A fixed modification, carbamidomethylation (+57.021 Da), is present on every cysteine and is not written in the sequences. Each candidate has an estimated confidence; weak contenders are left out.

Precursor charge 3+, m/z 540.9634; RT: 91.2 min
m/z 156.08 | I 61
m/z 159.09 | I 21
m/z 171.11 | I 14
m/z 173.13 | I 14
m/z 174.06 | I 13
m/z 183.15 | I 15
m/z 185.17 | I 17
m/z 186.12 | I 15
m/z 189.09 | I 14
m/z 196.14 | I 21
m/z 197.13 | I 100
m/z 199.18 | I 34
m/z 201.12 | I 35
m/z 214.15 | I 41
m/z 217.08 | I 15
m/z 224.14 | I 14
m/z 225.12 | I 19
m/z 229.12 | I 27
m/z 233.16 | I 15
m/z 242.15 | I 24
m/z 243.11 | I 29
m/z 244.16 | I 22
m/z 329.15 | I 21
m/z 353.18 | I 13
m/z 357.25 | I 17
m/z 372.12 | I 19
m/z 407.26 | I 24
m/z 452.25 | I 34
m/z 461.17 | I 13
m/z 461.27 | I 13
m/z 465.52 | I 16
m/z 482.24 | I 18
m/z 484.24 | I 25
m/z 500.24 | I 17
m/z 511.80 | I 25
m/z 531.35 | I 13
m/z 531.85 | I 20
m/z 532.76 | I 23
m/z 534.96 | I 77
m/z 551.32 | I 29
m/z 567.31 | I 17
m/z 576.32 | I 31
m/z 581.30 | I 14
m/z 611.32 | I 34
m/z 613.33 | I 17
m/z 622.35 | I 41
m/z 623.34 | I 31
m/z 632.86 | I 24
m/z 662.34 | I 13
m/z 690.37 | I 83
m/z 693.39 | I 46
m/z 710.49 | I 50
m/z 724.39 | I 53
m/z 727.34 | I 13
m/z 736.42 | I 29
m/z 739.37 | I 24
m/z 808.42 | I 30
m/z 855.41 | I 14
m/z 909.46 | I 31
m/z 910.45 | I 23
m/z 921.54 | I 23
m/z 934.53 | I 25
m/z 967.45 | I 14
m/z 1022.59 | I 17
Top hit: QIDLETGKITDFIK
Est. probability: 99%
Lower-ranked matches: none
Molecular formula: C73H121N17O24
Monoisotopic mass: 1619.8770 Da
Matched intensity: 32%
Cleavages seen: 8 of 13
Precursor neutral mass: 1619.868 Da
Stretches of unproven order: Q1-I2, G7-K8, T10-D11, F12-K14
Matched peaks: 407.26 is y3 +FIK, 623.34 is y5 +TD, 736.42 is y6 +I, 921.54 is y8 +GK, 461.27 is y8²⁺, 1022.59 is y9 +T, 511.80 is y9²⁺, 576.32 is y10²⁺ +E, 632.86 is y11²⁺ +L, 690.37 is y12²⁺ +D, 242.15 is b2 +QI, 567.31 is y10-H2O²⁺, 224.14 is b2-H2O, 225.12 is b2-NH3, 452.25 is b4-H2O, 581.30 is b5-H2O, 214.15 is a2, 534.96 is prec-H2O³⁺

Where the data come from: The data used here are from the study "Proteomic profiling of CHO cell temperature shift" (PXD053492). Source species: Cricetulus griseus. Sample conditions: strain: CHO-K1 (monoclonal antibody producing); material: cells; medium: SFM-II; treatment: temperature shift to 31 °C. Proteins were subjected to digestion with trypsin. MS/MS on Orbitrap Eclipse, fragmentation by HCD.